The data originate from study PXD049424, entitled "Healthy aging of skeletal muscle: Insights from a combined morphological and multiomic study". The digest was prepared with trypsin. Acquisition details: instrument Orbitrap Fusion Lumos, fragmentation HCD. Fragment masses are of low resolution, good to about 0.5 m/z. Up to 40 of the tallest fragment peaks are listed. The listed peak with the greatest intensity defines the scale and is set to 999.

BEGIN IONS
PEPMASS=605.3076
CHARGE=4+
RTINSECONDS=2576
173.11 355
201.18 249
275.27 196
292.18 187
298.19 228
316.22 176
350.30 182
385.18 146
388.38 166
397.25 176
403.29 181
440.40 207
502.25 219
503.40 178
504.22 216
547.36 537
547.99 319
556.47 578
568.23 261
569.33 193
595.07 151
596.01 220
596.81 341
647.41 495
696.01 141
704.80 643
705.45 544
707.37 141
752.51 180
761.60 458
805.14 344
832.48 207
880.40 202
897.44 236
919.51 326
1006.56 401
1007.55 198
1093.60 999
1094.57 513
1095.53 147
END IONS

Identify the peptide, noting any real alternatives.
YKFENQSLDSISSSSEEVLKK [secure]

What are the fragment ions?
275.27 -> y2, 388.38 -> y3, 832.48 -> y7, 919.51 -> y8, 1006.56 -> y9, 1093.60 -> y10, 547.36 -> y10++, 403.29 -> y11+++, 647.41 -> y12++, 704.80 -> y13++, 761.60 -> y14++, 805.14 -> y15++, 292.18 -> b2, 568.23 -> b4, 897.44 -> b7, 595.07 -> y11-H2O++, 696.01 -> y13-H2O++, 880.40 -> b7-NH3, 1007.55 -> y9 13C, 1094.57 -> y10 13C

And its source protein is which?
Xin actin-binding repeat-containing protein 2 (XIRP2, A4UGR9), residues 1027 to 1047.